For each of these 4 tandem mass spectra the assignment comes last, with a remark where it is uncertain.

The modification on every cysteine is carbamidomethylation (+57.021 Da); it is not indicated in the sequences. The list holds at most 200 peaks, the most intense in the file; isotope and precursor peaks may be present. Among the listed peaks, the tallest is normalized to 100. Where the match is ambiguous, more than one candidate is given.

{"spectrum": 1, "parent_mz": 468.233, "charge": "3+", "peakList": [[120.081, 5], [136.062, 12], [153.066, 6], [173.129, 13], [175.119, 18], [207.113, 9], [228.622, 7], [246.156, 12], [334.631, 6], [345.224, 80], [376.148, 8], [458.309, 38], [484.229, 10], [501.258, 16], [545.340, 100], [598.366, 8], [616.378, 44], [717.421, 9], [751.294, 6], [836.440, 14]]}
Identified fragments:
175.119	y1 +R
246.156	y2 +A
345.224	y3 +V
458.309	y4 +I
545.340	y5 +S
616.378	y6 +A
717.421	y7 +T
598.366	y6-H2O
501.258	b4-H3PO4
334.631	b5-H2O++
120.081	imm F
Peptide: QRS[+79.9663]FSTASIVAR
Assignment confidence: likely, 65%
Runners-up: QRSFS[+79.9663]TASIVAR - unlikely, 30%
Positional isomers that this scan does not fully resolve.
From protein: Uncharacterized protein (A0A913XV18); Observed mass: 1401.677 Da

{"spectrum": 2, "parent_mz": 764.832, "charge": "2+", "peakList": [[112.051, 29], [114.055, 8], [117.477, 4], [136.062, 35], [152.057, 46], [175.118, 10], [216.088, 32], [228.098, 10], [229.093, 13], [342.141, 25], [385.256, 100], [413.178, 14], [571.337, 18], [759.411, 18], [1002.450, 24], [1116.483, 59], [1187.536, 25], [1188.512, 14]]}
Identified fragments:
175.118	y1 +R
385.256	y3 +PI
571.337	y4 +W
759.411	y6 +ST
1002.450	y7 +Y[+79.9663]
1116.483	y8 +N
1187.536	y9 +A
114.055	b1 +[+42.0106]-A
228.098	b2 +N
342.141	b3 +N
413.178	b4 +A
229.093	int NN
Peptide: [+42.0106]-ANNANY[+79.9663]STWPIR
Assignment confidence: confident, 99%
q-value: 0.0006; From protein: START domain-containing protein (A0A913YAM3); Observed mass: 1527.649 Da

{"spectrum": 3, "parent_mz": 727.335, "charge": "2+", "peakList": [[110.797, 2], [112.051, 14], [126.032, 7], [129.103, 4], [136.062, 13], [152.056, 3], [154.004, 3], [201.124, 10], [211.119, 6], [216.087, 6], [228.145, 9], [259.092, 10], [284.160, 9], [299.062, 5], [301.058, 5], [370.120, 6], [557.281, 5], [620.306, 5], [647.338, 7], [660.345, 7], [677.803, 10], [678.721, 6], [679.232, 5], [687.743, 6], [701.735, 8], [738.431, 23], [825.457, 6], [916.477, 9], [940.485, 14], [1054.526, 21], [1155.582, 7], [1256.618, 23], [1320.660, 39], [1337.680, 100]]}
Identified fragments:
228.145	b2 +AR
738.431	b7
825.457	b8 +S
940.485	b9 +D
1054.526	b10 +N
1155.582	b11 +T
201.124	y2-H3PO4
211.119	b2-NH3
Peptide: ARPLSNVSDNTS[+79.9663]L
Assignment confidence: probable, 95%
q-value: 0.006; Observed mass: 1452.655 Da

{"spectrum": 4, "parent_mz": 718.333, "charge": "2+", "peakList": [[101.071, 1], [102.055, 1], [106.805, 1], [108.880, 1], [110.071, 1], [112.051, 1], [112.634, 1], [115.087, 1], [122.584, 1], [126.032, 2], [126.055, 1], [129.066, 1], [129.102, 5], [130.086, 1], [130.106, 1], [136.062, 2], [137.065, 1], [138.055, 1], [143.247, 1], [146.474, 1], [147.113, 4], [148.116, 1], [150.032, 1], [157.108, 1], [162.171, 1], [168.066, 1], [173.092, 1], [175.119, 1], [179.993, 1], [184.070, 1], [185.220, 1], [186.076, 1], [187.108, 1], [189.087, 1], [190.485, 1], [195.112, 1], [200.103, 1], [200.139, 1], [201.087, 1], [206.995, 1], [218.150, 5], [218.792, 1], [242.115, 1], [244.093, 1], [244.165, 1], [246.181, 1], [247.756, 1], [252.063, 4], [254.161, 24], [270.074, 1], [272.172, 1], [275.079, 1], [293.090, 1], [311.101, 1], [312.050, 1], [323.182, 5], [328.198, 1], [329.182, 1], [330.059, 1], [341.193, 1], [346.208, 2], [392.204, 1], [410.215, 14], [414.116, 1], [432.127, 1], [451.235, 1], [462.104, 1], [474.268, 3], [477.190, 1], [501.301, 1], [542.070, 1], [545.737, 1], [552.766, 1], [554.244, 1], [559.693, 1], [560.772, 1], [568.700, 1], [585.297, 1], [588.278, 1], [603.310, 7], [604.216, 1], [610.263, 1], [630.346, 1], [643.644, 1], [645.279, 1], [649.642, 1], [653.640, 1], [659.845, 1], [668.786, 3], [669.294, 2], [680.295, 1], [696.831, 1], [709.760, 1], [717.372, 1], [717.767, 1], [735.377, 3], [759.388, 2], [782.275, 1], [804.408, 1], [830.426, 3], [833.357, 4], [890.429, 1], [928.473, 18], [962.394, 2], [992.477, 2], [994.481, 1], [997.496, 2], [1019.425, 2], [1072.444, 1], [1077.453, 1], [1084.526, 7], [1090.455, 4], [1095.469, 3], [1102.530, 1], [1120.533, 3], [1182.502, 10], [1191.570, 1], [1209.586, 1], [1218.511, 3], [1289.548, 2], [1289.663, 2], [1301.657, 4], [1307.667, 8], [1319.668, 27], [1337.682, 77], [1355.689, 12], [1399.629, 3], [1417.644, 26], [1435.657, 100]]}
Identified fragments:
147.113	y1 +K
218.150	y2 +A
346.208	y3 +Q
474.268	y5 +GA
603.310	y6 +E
928.473	y9 +PLD
1095.469	y10 +S[+79.9663]
1182.502	y11 +S
254.161	b2 +RP
341.193	b3 +S
833.357	b7
962.394	b8 +E
1019.425	b9 +G
1090.455	b10 +A
545.737	b10++
1218.511	b11 +Q
1289.548	b12 +A
645.279	b12++
129.102	y1-H2O
130.086	y1-NH3
200.139	y2-H2O
328.198	y3-H2O
329.182	y3-NH3
585.297	y6-H2O
997.496	y10-H3PO4
1077.453	y10-H2O
1084.526	y11-H3PO4
323.182	b3-H2O
410.215	b4-H3PO4
735.377	b7-H3PO4
992.477	b10-H3PO4
1072.444	b10-H2O
1120.533	b11-H3PO4
560.772	b11-H3PO4++
1191.570	b12-H3PO4
1435.657	precursor
101.071	imm Q
102.055	imm E
130.106	y1-H2O isotope
148.116	y1 isotope
Peptide: RPSS[+79.9663]PLDEGAQAK
Assignment confidence: probable, 95%
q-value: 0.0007; From protein: Poly(A) polymerase (A0A913XB78); Observed mass: 1434.651 Da

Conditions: Species sampled: Exaiptasia diaphana. Phosphoproteomics of the sea anemone Aiptasia comparing aposymbiotic (symbiont-free) and symbiotic anemones. The proteins underwent trypsin digestion. Note that fragments of known charge are reported as if singly charged.